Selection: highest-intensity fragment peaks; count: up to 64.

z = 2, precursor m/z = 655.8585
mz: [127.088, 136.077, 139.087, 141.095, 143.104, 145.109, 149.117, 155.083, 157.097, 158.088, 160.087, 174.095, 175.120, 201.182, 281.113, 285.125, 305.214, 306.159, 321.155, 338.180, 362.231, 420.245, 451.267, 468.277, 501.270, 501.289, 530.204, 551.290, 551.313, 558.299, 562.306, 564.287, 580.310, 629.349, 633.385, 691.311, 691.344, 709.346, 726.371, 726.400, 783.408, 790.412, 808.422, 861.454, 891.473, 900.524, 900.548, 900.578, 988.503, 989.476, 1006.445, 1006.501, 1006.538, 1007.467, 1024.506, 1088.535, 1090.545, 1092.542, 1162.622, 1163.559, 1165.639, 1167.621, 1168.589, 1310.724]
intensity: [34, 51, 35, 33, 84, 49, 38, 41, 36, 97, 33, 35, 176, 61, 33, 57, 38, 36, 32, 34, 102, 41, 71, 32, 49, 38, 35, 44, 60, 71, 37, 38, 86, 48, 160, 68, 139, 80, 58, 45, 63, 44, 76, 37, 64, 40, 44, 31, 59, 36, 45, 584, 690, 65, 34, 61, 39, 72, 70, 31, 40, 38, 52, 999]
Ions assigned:
imm(Y) 136.08
y1 175.12
whole tag 305.21
y2-NH3 321.16
y2 338.18
y3 451.27
y4-H2O 562.31
y4 580.31
y5-H2O 691.34
y5 709.35
y6-H2O 790.41
y6 808.42
y7-H2O 891.47
precursor 1310.72
Leading candidate: [iTRAQ8plex]-PTVEELYR
Assignment confidence: high
Backbone bonds with an ion: 6 of 7
Protein: Apoptosis inhibitor 5 (API5, A0ABI7ZNT8)
Position in protein: 2-9
Neutral mass: 1309.702 Da

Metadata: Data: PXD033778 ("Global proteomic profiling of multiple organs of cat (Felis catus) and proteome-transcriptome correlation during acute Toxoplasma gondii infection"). The material is from Felis catus. Cleaved with trypsin. Spectrometer: TripleTOF 5600.